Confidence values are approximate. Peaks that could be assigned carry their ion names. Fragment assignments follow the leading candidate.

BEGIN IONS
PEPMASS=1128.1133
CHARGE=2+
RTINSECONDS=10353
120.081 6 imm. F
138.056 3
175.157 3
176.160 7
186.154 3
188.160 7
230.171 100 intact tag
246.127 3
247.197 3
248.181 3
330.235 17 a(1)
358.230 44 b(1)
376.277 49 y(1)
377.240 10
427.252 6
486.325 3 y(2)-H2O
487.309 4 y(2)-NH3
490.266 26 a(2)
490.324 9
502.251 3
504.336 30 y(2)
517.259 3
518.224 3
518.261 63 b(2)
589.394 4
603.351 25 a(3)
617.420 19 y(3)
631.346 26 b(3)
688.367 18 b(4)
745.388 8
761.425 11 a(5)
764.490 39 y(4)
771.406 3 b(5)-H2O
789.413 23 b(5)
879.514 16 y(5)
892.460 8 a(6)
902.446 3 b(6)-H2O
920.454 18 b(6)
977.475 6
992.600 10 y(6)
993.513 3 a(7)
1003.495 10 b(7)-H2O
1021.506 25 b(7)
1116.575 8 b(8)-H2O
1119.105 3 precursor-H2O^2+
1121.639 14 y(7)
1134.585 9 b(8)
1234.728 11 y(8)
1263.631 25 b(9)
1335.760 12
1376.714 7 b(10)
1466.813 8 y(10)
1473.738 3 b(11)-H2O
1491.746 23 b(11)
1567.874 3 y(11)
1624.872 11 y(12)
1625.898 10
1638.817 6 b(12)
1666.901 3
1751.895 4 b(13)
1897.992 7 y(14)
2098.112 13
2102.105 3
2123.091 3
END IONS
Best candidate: (tmt)-QC(cam)IGTMTIEIDFLQK(tmt) 99%
Theoretical neutral mass: 2254.2107 Da; Matched intensity: 85%; Cleavages seen: 14 of 14; Protein match: Vesicle-fusing ATPase (NSF, P46459); Species: Homo sapiens; Order not fixed by the main ion series: none

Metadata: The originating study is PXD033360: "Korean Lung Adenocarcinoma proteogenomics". The sample under study is from Homo sapiens. Experimental condition: material: lung tissue; clinical group: never-smoker lung adenocarcinoma without EGFR or ALK alteration; extract: tryptic peptides, high-pH reversed-phase fraction, global proteome; fraction: 8. The peptides result from digestion with trypsin. Fragment spectra were generated by HCD and measured on Q Exactive.